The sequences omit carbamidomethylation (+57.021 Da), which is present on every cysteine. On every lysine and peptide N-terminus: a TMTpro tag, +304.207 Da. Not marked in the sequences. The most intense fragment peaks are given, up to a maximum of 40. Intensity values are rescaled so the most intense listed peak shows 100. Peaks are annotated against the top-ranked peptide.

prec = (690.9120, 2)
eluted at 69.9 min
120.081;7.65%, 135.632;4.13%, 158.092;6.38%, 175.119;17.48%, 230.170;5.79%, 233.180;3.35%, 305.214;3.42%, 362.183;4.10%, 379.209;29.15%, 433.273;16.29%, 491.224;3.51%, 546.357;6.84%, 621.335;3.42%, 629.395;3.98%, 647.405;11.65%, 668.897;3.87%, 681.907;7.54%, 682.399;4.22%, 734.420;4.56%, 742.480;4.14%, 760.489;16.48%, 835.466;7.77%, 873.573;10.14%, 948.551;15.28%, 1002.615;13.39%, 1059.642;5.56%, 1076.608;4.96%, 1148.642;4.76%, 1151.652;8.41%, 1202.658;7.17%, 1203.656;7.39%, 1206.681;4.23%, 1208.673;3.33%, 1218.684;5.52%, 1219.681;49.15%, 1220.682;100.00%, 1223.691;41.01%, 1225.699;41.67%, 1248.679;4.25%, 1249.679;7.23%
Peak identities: 175.119 [y1 +R] | 379.209 [y3 +GF] | 621.335 [y5 +IE] | 734.420 [y6 +I] | 835.466 [y7 +T] | 948.551 [y8 +L] | 433.273 [b1 +Q] | 546.357 [b2 +L] | 647.405 [b3 +T] | 760.489 [b4 +I] | 873.573 [b5 +I] | 1002.615 [b6 +E] | 1059.642 [b7 +G] | 158.092 [y1-NH3] | 362.183 [y3-NH3] | 491.224 [y4-NH3] | 629.395 [b3-H2O] | 742.480 [b4-H2O] | 681.907 [p-H2O++] | 682.399 [p-NH3++] | 120.081 [F immonium] | 305.214 [whole tag]
Candidate peptides:
1) QLTIIEGFR (0.99)
PTMs: only the fixed ones | Elemental formula: C57[13C]7H106N14[15N]2O17 | Monoisotopic mass: 1379.8097 Da | Source protein: Bis(5'-nucleosyl)-tetraphosphatase [asymmetrical] (Nudt2, P56380) | Organism: Mus musculus | Precursor neutral mass: 1379.809 Da | Order not fixed by the main ion series: none

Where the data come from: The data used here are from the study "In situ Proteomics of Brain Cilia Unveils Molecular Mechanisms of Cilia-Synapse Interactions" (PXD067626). The sample originates from Mus musculus. Recorded for this sample: extract: streptavidin-enriched biotinylated proteins; fraction: fraction 8. Proteolytic enzyme: trypsin. Ion dissociation was performed by HCD.